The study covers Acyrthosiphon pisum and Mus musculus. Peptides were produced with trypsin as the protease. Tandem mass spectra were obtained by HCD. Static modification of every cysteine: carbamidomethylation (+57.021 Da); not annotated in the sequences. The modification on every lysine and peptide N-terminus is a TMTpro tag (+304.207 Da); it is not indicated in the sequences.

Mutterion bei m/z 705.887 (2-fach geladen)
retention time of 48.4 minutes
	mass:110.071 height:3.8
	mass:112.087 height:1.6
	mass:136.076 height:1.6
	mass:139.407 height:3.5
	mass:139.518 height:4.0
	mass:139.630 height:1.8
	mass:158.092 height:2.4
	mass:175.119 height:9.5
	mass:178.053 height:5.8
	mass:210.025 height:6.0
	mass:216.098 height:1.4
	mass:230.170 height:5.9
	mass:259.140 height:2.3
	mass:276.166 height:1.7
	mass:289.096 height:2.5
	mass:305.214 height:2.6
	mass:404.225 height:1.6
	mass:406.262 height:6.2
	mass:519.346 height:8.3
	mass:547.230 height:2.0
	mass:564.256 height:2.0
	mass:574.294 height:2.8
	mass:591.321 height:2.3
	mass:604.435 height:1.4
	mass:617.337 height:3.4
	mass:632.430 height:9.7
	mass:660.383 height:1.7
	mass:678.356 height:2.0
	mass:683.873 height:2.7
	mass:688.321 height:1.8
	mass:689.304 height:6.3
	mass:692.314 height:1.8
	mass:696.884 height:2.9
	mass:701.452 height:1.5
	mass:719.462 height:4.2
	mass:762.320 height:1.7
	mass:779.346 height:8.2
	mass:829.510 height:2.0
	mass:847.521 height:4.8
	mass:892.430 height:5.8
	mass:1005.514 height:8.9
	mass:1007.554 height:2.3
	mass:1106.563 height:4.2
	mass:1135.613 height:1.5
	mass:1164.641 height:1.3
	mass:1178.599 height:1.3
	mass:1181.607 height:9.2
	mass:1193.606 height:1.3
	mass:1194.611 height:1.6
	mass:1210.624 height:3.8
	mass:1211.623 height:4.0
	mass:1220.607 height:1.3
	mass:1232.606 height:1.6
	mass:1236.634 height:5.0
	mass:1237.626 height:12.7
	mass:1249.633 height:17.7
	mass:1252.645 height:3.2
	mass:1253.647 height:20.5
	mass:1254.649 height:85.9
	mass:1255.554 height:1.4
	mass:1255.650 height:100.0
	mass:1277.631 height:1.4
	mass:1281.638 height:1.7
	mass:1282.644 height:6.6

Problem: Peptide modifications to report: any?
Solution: Negative.

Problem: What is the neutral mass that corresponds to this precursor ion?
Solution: Neutral mass: 1409.759 Da; formula: (m/z − 1.00728) × 2.

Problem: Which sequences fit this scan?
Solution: TLISQCQTR, probability 99%

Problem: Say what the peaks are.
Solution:
112.087  immonium R-NH3
158.092  y1-NH3
175.119  y1
259.140  y2-NH3
276.166  y2
305.214  cleaved tag
404.225  y3
406.262  b1
519.346  b2
547.230  y4-NH3
564.256  y4
604.435  a3
632.430  b3
692.314  y5
696.884  prec-H2O²⁺
701.452  b4-H2O
719.462  b4
762.320  y6-NH3
779.346  y6
829.510  b5-H2O
847.521  b5
892.430  y7
1005.514  y8
1007.554  b6
1135.613  b7

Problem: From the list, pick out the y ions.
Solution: y1, y2, y3, y4, y5, y6, y7 and y8.

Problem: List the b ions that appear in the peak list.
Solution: b1, b2, b3, b4, b5, b6 and b7.

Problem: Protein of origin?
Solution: Dedicator of cytokinesis protein 4 (Dock4, P59764, Mus musculus), residues 1494 to 1502.

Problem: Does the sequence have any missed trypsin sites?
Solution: No.